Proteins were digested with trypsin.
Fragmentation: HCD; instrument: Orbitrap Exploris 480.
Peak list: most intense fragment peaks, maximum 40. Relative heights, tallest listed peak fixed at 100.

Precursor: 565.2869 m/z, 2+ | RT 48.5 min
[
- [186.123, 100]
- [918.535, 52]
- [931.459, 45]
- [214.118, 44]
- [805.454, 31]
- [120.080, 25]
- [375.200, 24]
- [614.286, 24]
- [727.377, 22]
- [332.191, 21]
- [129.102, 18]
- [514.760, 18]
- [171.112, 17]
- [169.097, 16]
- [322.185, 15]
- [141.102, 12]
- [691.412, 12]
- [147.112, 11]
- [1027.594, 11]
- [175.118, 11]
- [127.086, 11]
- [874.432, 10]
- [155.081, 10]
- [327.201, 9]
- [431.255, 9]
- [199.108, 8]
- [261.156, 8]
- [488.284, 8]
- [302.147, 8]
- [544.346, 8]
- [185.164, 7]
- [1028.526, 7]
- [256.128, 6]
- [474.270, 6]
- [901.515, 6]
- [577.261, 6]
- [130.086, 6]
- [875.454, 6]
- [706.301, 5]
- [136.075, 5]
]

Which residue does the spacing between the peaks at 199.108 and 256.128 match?
The spacing of 57.020 matches glycine (G), whose residue mass is 57.021.

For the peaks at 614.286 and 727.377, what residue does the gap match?
The spacing comes out at 113.091. That corresponds to leucine or isoleucine (L/I), residue mass 113.084.

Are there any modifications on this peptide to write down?
The answer is no.

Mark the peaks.
ion	m/z
imm F	120.080
imm Y	136.075
a2+	171.112
y1+	175.118
b2+	199.108
b3+	256.128
int PGF	302.147
y2+	322.185
y8++	514.760
y4+	614.286
y5+	727.377
y6+	874.432
y7+	931.459
y8+	1028.526

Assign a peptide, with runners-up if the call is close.
1. TPGFLYEFR, confident, 99%

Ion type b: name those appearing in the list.
b2 and b3.

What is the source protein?
DNA polymerase epsilon catalytic subunit (pole-1, O62218), residues 1342 to 1350.